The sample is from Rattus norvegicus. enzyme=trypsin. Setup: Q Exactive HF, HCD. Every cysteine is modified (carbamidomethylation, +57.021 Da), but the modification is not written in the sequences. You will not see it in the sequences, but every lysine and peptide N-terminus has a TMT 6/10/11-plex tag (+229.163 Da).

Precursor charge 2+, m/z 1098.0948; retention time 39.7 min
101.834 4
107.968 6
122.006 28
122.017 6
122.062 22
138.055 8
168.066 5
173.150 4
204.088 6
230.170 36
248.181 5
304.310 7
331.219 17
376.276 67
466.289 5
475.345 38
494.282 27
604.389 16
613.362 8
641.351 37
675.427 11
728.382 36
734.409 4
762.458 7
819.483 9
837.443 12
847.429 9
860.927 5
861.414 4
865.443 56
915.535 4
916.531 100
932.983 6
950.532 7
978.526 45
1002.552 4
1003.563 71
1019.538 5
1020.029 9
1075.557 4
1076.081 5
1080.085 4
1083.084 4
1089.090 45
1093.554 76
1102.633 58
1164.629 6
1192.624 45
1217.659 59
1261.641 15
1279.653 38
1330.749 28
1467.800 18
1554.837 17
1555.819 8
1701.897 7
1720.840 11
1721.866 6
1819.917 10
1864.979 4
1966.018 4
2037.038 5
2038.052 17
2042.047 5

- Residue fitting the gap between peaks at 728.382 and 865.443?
  Measured gap 137.061 versus residue mass 137.059: a match to histidine (H).

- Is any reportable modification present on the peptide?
  Yes. Modification list: deamidation on Q14.

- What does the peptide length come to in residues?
  Its length is 16 residues.

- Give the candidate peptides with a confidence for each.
  TYFSHIDVSPGSAQ[Deamidated]VK
Probability: 99%

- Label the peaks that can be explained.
  230.170 -> tag ion, 331.219 -> b1, 376.276 -> y1, 466.289 -> a2, 475.345 -> y2, 494.282 -> b2, 604.389 -> y3, 613.362 -> a3, 641.351 -> b3, 675.427 -> y4, 728.382 -> b4, 734.409 -> y12 2+, 762.458 -> y5, 819.483 -> y6, 837.443 -> a5, 847.429 -> b5-H2O, 860.927 -> b14 2+, 865.443 -> b5, 916.531 -> y7, 932.983 -> y15 2+, 950.532 -> a6, 978.526 -> b6, 1003.563 -> y8, 1089.090 -> precursor-H2O 2+, 1093.554 -> b7, 1102.633 -> y9, 1164.629 -> a8, 1192.624 -> b8, 1217.659 -> y10, 1261.641 -> b9-H2O, 1279.653 -> b9, 1330.749 -> y11, 1467.800 -> y12, 1554.837 -> y13, 1701.897 -> y14, 1720.840 -> b14, 1819.917 -> b15, 1864.979 -> y15

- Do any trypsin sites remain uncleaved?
  There are none.

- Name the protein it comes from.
  Hemoglobin subunit alpha-1/2 (Hba1, P01946), residues 42 to 57 (other genes whose proteins hold it: 5).

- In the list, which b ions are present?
  b1, b2, b3, b4, b5, b6, b7, b8, b9, b14 and b15.